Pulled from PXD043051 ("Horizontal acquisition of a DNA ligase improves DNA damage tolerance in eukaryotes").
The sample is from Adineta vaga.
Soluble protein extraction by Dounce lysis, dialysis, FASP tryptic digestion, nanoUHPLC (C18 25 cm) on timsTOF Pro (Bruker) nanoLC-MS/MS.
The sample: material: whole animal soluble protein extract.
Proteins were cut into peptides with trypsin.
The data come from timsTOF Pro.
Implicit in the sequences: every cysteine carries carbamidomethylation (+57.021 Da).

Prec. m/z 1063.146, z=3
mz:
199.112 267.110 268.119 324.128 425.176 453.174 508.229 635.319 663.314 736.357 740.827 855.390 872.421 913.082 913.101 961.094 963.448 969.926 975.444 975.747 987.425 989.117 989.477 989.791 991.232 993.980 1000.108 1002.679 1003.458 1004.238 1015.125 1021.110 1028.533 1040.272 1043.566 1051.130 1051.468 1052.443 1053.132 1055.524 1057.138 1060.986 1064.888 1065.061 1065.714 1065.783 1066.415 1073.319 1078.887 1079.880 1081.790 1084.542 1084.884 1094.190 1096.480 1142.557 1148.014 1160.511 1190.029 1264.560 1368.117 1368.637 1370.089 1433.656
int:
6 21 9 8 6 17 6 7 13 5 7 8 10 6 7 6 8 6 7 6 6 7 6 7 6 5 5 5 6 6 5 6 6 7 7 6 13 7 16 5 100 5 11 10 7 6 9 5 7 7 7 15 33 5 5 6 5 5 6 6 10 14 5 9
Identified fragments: no assignments
Proposed peptide: no peptide assigned
Precursor neutral mass: 3186.416 Da